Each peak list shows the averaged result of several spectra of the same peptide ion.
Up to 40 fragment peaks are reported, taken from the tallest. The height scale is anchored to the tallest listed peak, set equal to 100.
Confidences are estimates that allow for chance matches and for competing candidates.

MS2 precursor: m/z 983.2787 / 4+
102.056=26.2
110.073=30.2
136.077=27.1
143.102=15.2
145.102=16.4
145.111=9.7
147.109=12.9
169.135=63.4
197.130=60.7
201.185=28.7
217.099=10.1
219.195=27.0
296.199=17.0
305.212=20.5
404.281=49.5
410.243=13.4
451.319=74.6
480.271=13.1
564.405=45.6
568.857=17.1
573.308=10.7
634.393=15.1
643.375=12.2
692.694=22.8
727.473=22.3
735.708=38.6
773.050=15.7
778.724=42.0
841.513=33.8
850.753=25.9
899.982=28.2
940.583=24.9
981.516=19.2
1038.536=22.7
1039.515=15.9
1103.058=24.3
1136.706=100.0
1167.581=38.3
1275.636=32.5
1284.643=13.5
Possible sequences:
- (itraq8)-VMVTSHLGRPTEGEYNEEFSLLPVVNYLK(itraq8)	99%
Modifications: an iTRAQ 8-plex tag on the N-terminus and an iTRAQ 8-plex tag on K29
Molecular formula: C164[13C]14H281N43[15N]2O52S
Monoisotopic mass: 3929.0858 Da
Intensity explained: 84%
Cleavages seen: 16 of 28
From protein: Phosphoglycerate kinase (pgk, P0A799)
Species: Escherichia coli
Order not shown by the fragments: M2-V3, T4-H6, L7-R9, P10-E14, F19-S20, P23-V24
Assignments: 451.319 y1, 564.405 y2, 727.473 y3, 841.513 y4, 940.583 y5, 1136.706 y7, 568.857 y7^2, 404.281 b1, 634.393 b3, 480.271 b6^2, 643.375 b9^2, 899.982 b14^2, 981.516 b15^2, 1038.536 b16^2, 692.694 b16^3, 1103.058 b17^2, 735.708 b17^3, 1167.581 b18^2, 778.724 b18^3, 1284.643 b20^2, 1275.636 b20-H2O^2, 169.135 PV-CO internal, 197.130 PV internal, 296.199 PVV internal, 410.243 PVVN internal, 573.308 PVVNY internal, 102.056 immonium E, 110.073 immonium H, 136.077 immonium Y, 305.212 whole tag

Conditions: Derived from Escherichia coli. How were the ions fragmented? By HCD.